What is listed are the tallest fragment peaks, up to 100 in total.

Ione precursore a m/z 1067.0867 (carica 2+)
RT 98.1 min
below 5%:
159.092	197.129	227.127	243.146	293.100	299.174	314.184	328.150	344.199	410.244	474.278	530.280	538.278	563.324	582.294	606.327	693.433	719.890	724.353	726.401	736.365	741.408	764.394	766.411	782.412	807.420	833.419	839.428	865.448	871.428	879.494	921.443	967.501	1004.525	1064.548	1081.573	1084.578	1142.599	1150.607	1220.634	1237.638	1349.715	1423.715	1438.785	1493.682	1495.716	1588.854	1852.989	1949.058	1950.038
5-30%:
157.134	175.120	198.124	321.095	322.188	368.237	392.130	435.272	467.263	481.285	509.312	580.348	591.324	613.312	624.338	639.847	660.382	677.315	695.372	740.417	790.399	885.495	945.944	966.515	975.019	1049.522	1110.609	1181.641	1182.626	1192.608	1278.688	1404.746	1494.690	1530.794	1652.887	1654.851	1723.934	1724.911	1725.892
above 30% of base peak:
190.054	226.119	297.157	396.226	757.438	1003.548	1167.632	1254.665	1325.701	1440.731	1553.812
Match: AIPQAVIDASGPQQPPQLFR (confidence 90%)
Molecular formula: C96H153N27O28
Calculated monoisotopic mass: 2132.1378 Da
Precursor mass error: +9.8 ppm
Matched intensity: 62%
Bond coverage: 15 of 19
Source protein: Protein SGT1 homolog (101742272, A0A8R2AQA2)
Location: 115-134
Protein's organism: Bombyx mori
Observed mass: 2132.159 Da
Stretches of unproven order: A1-I2, P3-Q4, P12-Q13, P16-Q17
Marked peaks:
- 757.44: y6
- 297.16: internal PQA
- 396.23: internal PQAV
- 226.12: internal PQ
- 1440.73: y13
- 1553.81: y14
- 1167.63: y10
- 1254.67: y11
- 1325.70: y12
- 1110.61: y9
- 1652.89: y15
- 509.31: internal PQAVI
- 624.34: internal PQAVID
- 175.12: y1
- 580.35: b6
- 1723.93: y16
- 660.38: y5
- 885.50: y7
- 481.29: b5
- 740.42: y6-NH3
- 322.19: y2
- 198.12: internal PQ-CO
- 975.02: y18++
- 157.13: a2
- 435.27: y3
- 410.24: b4
- 1150.61: y10-NH3
- 1423.72: y13-NH3
- 299.17: internal QAV
- 879.49: b9
- 693.43: b7
- 1237.64: y11-NH3

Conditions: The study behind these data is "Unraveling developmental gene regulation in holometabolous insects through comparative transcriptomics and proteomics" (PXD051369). Taxon: Bombyx mori. Sample conditions: material: whole animal; time: pupa, day 3 post-pupation; stage: pupa. Proteolytic enzyme: trypsin. Instrument = Orbitrap Exploris 480; fragmentation = HCD.